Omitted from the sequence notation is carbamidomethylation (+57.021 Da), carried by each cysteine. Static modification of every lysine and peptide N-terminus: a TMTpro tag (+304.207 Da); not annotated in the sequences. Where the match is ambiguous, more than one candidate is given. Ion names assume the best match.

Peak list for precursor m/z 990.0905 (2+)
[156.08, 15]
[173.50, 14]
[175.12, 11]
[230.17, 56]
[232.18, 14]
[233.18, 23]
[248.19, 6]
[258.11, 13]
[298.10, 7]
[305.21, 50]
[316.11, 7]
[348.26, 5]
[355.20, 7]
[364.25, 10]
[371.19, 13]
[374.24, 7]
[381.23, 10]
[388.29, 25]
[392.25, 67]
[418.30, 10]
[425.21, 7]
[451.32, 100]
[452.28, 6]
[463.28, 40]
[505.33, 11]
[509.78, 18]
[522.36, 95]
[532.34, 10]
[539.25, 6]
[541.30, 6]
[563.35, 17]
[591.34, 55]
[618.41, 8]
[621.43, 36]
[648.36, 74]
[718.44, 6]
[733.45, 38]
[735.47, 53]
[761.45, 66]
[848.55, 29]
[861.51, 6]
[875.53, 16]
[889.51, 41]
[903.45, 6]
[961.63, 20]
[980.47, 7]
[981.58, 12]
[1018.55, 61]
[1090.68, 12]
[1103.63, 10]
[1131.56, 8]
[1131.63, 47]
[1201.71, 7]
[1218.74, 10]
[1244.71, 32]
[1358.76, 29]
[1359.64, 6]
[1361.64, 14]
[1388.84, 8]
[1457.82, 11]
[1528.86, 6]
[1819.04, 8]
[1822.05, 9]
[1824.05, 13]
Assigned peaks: internal QE (258.11), tag ion (305.21), a1 (364.25), internal IQE (371.19), b1 (392.25), y1 (451.32), b2 (463.28), y2-NH3 (505.33), y2 (522.36), a3 (563.35), b3 (591.34), y3 (621.43), b4 (648.36), y4-NH3 (718.44), a5 (733.45), y4 (735.47), b5 (761.45), y5 (848.55), a6 (861.51), b6 (889.51), y6 (961.63), parent-NH3++ (981.58), b7 (1018.55), y7 (1090.68), a8 (1103.63), b8 (1131.63), y8-NH3 (1201.71), y8 (1218.74), b9 (1244.71), b10 (1358.76), y10 (1388.84), b11 (1457.82), b12 (1528.86)
Sequence: SAQGIQELLNVAK (99%)
Mods: only the fixed ones | Formula: C75[13C]14H153N19[15N]4O26 | Calculated mass: 1978.1708 Da | Share of listed intensity explained: 75% | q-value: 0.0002 | Precursor neutral mass: 1978.166 Da

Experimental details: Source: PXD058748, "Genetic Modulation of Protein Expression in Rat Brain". Source organism: Rattus norvegicus. Enzymatic digestion was performed using trypsin. Mass spectrometer Orbitrap Fusion, fragmentation HCD.